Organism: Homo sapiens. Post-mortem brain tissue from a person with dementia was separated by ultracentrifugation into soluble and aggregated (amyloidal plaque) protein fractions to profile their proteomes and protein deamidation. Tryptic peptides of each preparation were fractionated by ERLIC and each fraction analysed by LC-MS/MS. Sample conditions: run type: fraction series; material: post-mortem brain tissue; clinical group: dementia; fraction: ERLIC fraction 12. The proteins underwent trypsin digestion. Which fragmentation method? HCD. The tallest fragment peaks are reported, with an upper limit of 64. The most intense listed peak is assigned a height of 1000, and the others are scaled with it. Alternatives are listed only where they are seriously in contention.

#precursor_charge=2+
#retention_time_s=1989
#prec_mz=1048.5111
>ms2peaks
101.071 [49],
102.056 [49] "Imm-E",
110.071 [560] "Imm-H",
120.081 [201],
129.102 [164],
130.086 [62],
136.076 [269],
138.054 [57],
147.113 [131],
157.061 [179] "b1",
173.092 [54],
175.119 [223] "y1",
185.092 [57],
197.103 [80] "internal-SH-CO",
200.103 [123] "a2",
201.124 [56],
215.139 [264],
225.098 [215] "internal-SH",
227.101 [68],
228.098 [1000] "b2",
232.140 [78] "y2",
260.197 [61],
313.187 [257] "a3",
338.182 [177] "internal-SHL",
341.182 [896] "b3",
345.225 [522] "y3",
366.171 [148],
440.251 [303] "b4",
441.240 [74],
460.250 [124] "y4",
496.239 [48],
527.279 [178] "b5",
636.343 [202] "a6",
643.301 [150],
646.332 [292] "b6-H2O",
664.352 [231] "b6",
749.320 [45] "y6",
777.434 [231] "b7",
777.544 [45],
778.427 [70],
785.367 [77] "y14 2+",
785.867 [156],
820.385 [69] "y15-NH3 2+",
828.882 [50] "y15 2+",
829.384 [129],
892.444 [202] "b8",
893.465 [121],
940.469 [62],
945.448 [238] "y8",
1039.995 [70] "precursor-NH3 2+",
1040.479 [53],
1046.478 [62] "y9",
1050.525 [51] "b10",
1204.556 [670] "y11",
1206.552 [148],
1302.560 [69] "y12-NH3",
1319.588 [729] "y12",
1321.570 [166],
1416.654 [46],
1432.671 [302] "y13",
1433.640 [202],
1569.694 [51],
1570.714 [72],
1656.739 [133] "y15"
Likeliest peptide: (+42.01)-NALVSHLDGTTPVC(+57.02)EDIGR
Certainty: confident, 99%
PTMs: acetylation on the N-terminus and carbamidomethylation on C14
Precursor error: +3.4 ppm
Explained intensity: 73%
Backbone bonds with an ion: 15 of 18
From protein: Cytochrome b-c1 complex subunit 1, mitochondrial (UQCRC1, P31930)
Taxon: Homo sapiens
Observed mass: 2095.008 Da